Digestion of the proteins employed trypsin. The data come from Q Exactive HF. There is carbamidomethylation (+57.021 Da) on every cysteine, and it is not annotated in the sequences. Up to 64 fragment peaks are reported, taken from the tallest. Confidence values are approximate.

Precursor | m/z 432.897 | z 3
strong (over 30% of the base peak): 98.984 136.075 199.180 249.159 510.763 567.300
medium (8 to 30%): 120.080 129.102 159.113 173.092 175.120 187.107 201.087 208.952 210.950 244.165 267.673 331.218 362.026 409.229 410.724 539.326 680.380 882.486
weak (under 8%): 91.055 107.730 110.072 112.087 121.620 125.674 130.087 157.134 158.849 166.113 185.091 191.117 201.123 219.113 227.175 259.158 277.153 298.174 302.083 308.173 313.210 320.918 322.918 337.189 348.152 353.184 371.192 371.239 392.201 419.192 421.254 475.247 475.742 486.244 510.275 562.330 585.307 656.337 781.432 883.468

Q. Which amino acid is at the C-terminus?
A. Residue: arginine (R).

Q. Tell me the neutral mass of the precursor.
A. By the relation M = (m/z − 1.00728) × 3, M is 1295.669 Da.

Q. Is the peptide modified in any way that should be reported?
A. No reportable modification.

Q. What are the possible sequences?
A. {"YLAEFAVGDRR": 0.99}

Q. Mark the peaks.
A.
imm. R-NH3 112.087
imm. F 120.080
imm. Y 136.075
y2^2 166.113
internal AE-CO 173.092
y1 175.120
internal FA-CO 191.117
internal AE 201.087
internal FA 219.113
a2 249.159
b2 277.153
y2-H2O 313.210
y2 331.218
y6^2 337.189
internal AEF 348.152
y7^2 410.724
internal AEFA 419.192
y8^2 475.247
y4-NH3 486.244
y9^2 510.763
y10^2 567.300
y5-NH3 585.307
y6-NH3 656.337

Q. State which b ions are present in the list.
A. b2.

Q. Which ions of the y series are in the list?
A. y1, y2, y6, y7, y8, y9 and y10.